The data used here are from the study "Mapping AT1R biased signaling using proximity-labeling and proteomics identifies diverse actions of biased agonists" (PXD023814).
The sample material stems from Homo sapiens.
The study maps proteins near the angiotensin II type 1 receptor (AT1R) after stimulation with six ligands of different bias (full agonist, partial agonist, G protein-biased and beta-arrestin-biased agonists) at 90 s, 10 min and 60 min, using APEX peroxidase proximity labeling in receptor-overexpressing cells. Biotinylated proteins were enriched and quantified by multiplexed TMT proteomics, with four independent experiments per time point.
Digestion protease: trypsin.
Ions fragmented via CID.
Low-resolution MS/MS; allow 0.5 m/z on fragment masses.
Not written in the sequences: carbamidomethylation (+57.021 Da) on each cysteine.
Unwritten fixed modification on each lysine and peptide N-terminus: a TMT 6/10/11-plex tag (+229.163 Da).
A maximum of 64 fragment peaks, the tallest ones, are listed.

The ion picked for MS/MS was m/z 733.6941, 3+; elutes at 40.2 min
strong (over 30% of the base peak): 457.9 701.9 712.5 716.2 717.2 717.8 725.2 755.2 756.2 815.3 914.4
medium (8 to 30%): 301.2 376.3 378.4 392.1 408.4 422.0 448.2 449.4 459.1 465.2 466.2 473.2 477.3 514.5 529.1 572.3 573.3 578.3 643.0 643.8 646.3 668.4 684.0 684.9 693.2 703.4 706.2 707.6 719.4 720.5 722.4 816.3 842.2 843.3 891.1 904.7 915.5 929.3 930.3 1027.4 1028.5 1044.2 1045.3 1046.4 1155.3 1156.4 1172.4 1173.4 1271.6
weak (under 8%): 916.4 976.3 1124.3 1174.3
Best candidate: AASIENVLQDSSPEHCGR
Estimated probability: 99%
Runners-up: none in contention
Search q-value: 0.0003
Observed mass: 2198.060 Da
Marked peaks: {"301.2": "b1", "392.1": "y3", "457.9": "b7++", "465.2": "y8++", "529.1": "y4", "572.3": "b4", "573.3": "b4 iso1", "643.0": "y11++", "693.2": "y12++", "755.2": "y6", "815.3": "b6", "816.3": "b6 iso1", "842.2": "y7", "843.3": "y7 iso1", "904.7": "b15++", "914.4": "b7 or y16++", "929.3": "y8", "976.3": "b16-NH3++", "1027.4": "b8", "1044.2": "y9", "1172.4": "y10"}